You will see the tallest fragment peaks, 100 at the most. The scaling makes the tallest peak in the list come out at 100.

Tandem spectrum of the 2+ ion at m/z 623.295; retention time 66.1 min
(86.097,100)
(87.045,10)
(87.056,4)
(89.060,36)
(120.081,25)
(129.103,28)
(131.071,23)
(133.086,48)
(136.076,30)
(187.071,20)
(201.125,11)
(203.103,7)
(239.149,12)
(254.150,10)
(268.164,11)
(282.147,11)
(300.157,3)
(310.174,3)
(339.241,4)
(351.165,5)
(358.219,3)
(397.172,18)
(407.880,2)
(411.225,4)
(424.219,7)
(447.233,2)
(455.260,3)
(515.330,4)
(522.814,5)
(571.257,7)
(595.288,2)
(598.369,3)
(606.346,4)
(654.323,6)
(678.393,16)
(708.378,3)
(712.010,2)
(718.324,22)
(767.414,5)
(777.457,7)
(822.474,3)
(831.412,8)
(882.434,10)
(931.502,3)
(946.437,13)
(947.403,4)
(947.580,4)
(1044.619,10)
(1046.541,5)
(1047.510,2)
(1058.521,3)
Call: EGIDLFM[Oxidation]NYK 99%
Elemental formula: C56H84N12O18S | Calculated mass: 1244.5747 Da | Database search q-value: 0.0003 | From protein: HSP40, subfamily A (PF3D7_1437900, Q8IL88) | Position in protein: 268-277 | Organism: Plasmodium falciparum | Order not shown by the fragments: E1-G2, Y9-K10
Explained peaks:
86.097: imm(L/I)
87.056: imm(N)
120.081: imm(F)
129.103: y1-H2O
136.076: imm(Y)
187.071: b2
282.147: b3-H2O
300.157: b3
310.174: y2
397.172: b4-H2O
424.219: y3
571.257: y4
654.323: y5-CH4SO
718.324: y5
767.414: y6-CH4SO
831.412: y6
882.434: y7-CH4SO
946.437: y7

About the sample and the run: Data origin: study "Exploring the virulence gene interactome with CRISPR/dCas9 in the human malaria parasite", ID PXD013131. The sample material stems from Plasmodium falciparum 3D7. The sample: strain: 3D7. Protein digestion was performed with trypsin. Mass spectrometer Q Exactive HF-X, fragmentation HCD.